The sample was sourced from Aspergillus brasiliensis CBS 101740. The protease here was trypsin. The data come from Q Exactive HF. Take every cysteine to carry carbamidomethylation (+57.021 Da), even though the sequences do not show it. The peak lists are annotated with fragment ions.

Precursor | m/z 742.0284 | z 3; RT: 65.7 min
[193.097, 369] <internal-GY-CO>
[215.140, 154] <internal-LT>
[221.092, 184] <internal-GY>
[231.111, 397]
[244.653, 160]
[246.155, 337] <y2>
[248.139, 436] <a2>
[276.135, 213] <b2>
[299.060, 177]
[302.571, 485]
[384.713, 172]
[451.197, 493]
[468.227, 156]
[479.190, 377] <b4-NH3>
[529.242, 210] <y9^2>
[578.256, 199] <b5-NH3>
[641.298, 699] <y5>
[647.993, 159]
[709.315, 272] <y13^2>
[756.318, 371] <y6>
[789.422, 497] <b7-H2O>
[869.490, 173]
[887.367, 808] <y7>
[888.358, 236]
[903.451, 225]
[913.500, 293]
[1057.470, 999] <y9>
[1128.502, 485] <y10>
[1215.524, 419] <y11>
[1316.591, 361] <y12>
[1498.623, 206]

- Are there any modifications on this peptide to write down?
  The answer is no.

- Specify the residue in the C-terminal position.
  Arginine, symbol R.

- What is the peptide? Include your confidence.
  QFGYVVLTTSAGIMDHEEAR 99%

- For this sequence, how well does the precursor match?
  Theoretical m/z = 742.0283, thus error = +0.2 ppm.

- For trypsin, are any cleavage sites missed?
  Zero missed sites.

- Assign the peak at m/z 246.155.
  The peak at m/z 246.155 is the ion y2, which here means the last 2 residues (AR), charge 1+.